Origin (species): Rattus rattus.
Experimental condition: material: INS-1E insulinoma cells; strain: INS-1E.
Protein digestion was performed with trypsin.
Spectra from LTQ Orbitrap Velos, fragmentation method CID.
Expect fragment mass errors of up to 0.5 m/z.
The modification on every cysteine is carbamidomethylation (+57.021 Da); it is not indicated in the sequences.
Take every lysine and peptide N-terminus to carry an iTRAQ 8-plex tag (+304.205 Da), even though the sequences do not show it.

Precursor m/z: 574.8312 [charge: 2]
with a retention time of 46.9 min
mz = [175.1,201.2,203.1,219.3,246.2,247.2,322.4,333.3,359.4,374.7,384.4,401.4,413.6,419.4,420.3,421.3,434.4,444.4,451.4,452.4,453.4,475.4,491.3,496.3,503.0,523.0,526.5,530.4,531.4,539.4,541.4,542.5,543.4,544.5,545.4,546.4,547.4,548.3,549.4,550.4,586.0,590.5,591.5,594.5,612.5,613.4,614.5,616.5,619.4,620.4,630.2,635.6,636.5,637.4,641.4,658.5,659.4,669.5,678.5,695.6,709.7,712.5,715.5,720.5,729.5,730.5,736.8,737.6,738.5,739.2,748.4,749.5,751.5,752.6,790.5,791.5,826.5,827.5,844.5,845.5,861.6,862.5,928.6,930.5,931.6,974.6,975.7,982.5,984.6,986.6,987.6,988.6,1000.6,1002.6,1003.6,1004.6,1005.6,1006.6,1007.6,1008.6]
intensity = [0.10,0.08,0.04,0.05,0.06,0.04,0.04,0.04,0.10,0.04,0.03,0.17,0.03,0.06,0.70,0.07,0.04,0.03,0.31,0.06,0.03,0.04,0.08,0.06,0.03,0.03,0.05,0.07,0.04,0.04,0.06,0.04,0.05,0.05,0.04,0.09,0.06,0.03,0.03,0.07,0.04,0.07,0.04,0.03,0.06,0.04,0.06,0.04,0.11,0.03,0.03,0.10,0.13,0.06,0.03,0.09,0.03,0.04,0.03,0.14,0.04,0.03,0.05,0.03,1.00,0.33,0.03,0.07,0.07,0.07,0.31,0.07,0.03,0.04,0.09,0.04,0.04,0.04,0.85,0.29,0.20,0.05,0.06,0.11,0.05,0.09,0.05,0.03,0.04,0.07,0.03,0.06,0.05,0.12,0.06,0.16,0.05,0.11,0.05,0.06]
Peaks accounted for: 175.1 [y1 +R], 401.4 [y3 +IL], 530.4 [y4 +E], 658.5 [y5 +Q], 729.5 [y6 +A], 420.3 [b1 +D], 491.3 [b2 +A], 619.4 [b3 +Q], 748.4 [b4 +E], 861.6 [b5 +I], 974.6 [b6 +L], 384.4 [y3-NH3], 641.4 [y5-NH3], 712.5 [y6-NH3], 844.5 [b5-NH3], 421.3 [b1 isotope], 620.4 [b3 isotope], 659.4 [y5 isotope], 730.5 [y6 isotope], 749.5 [b4 isotope], 845.5 [b5-NH3 isotope], 862.5 [b5 isotope], 975.7 [b6 isotope]
Top candidate: DAQEILR 45%; else DAQELLR 25%; else DAQEIIR 25%
Observed mass: 1147.648 Da